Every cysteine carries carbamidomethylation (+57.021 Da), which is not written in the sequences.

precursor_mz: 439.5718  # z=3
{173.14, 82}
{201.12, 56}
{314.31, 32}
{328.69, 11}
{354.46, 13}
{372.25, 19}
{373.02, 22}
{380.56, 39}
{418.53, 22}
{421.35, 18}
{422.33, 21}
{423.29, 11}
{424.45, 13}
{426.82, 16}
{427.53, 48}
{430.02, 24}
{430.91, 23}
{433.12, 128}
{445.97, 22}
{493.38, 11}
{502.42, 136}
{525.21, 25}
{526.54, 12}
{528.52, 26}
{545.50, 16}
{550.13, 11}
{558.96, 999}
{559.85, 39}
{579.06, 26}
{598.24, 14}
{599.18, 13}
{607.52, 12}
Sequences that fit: {"SILLFSMPHSGK": 0.99}
Modifications: none
Chemical formula: C60H97N15O16S
Intensity explained: 69%
Bond coverage: 3 of 11
Organism: Magallana gigas
Observed mass: 1315.694 Da
Order taken from the database: S1-I2, L4-M7, P8-K12
Ions assigned: a_2 = 173.14, b_2 = 201.12, b_3 = 314.31, y_10+++ = 373.02, y_9++ = 502.42, y_5 = 525.21, y_10++ = 558.96

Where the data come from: This sample is of Magallana gigas origin. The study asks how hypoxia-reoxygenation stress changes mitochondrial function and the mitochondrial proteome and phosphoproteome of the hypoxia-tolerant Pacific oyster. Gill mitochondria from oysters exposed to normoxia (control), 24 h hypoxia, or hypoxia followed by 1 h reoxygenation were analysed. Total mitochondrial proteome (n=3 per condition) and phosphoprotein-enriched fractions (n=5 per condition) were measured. Conditions of this sample: material: gill mitochondria; extract: phosphoprotein-enriched mitochondrial proteins. The peptides come from proteins digested with trypsin. Fragment tolerance: 0.5 m/z.